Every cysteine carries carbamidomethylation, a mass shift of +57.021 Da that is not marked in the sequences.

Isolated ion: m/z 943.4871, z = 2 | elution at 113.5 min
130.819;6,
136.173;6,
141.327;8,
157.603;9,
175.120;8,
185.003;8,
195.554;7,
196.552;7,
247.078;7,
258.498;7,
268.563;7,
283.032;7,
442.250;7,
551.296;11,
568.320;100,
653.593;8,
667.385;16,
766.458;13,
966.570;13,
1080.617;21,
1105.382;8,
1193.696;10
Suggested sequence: EFSEEALNSLVVPPAQR (probable, 90%)
PTMs: none; Elemental formula: C83H132N22O28; Precursor mass error: +0.8 ppm; Explained intensity: 65%; Backbone bonds with an ion: 7 of 16; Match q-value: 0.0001; Residues whose order the peaks leave open: E1-A6, S9-L10, P13-Q16
Peaks accounted for:
m/z 175.120: y1
m/z 551.296: y5-NH3
m/z 568.320: y5
m/z 667.385: y6
m/z 766.458: y7
m/z 966.570: y9
m/z 1080.617: y10
m/z 1193.696: y11

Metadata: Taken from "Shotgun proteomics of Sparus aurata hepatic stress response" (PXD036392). Source species: Sparus aurata. Sample conditions: material: liver; trial: net handling; time: 45 days. The proteins were cleaved with trypsin. The mass spectrometer was Q Exactive.